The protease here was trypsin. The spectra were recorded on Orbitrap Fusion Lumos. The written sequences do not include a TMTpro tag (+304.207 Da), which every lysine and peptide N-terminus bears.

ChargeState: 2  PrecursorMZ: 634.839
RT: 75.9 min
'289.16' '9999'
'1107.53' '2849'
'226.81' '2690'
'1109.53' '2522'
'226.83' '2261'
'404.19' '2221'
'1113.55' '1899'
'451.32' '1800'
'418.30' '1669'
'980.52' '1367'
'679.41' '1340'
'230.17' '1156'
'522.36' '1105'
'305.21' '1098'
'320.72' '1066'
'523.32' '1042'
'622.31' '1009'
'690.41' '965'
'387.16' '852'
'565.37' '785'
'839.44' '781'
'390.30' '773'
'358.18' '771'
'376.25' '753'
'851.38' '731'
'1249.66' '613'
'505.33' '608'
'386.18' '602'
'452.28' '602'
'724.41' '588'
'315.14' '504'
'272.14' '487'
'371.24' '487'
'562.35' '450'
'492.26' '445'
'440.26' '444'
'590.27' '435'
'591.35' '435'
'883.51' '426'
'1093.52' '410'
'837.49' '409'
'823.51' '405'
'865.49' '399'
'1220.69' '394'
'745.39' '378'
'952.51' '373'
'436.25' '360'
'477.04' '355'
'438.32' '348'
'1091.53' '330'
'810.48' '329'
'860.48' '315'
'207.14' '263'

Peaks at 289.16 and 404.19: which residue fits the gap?
Peak-to-peak difference 115.03; matches asparagine (N) with deamidation, residue mass 115.03.

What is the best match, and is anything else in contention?
#1 LFNWN[+0.9840]GGR: almost certain

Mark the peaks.
  272.14 y3-NH3+
  289.16 y3+
  305.21 tag ion
  386.18 y4-H2O+
  387.16 y4-NH3+
  390.30 a1+
  404.19 y4+
  418.30 b1+
  565.37 b2+
  590.27 y5+
  679.41 b3+
  851.38 y7+
  865.49 b4+
  952.51 a5+
  980.52 b5+

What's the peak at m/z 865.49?
m/z 865.49 is b4+: the first 4 residues (LFNW), charge 1+.

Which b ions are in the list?
b1, b2, b3, b4 and b5.

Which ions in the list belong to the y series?
y3, y4, y5 and y7.

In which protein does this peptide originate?
Serine aminopeptidase S33 domain-containing protein (Bd0878, Q6MPH6), residues 493 to 500.